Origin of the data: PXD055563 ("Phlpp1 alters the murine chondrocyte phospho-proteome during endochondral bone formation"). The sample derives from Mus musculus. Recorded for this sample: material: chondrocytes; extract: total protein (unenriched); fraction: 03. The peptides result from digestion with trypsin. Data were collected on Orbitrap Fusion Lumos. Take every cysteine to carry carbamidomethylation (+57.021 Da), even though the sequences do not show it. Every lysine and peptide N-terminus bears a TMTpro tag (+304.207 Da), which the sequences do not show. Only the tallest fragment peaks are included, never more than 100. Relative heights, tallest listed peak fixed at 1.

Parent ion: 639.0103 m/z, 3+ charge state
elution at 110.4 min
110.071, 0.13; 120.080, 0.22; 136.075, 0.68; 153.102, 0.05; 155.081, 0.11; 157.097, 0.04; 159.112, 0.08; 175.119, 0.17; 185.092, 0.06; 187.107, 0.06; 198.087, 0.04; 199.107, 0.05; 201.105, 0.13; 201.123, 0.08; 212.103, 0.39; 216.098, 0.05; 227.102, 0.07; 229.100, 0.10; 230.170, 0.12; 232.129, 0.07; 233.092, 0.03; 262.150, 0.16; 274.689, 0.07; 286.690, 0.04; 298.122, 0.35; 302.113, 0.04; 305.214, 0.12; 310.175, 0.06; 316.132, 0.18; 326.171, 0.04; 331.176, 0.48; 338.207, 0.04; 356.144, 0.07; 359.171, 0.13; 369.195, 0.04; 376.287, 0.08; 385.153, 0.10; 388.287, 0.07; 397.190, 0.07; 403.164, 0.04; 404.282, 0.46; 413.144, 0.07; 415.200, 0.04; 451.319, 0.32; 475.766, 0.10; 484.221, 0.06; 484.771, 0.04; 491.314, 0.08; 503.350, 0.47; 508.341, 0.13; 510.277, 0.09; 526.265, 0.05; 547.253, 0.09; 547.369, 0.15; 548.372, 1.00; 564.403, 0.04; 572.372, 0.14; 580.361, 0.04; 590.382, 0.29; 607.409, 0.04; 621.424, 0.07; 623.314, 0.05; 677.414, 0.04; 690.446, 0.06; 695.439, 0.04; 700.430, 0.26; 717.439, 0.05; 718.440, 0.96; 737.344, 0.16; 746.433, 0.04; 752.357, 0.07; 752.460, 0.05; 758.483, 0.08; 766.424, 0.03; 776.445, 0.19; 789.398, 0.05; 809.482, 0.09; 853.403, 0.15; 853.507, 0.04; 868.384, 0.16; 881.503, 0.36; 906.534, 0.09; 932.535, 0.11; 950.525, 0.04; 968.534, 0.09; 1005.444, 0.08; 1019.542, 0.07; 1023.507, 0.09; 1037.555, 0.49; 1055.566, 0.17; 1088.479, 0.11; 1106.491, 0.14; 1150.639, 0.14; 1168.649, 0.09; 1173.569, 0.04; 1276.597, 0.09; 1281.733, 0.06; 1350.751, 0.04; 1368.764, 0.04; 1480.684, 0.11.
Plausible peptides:
  VVSQYSSLLSPMSVN [0.99]
Modifications: only the fixed ones; Calculated mass: 1914.0093 Da; Mass error: -0.1 ppm; Intensity explained: 43%; Protein match: T-complex protein 1 subunit delta (Cct4, P80315); Organism: Mus musculus; Measured neutral mass: 1914.009 Da; Termini: one end was not made by the enzyme
Fragment annotation: 718.440 (b4), 136.075 (imm Y), 1037.555 (b7-H2O), 503.350 (b2), 404.282 (b1), 881.503 (b5), 298.122 (internal SPM-H2O), 590.382 (b3), 700.430 (b4-H2O), 316.132 (internal SPM), 1055.566 (b7), 572.372 (b3-H2O), 1150.639 (b8-H2O), 305.214 (tag ion), 547.253 (y5), 968.534 (b6), 1168.649 (b8), 376.287 (a1), 232.129 (y2), 1281.733 (b9), 690.446 (a4), 1350.751 (b10-H2O), 1368.764 (b10), 403.164 (internal SPMS), 950.525 (b6-H2O), 415.200 (internal PMSV), 853.507 (a5)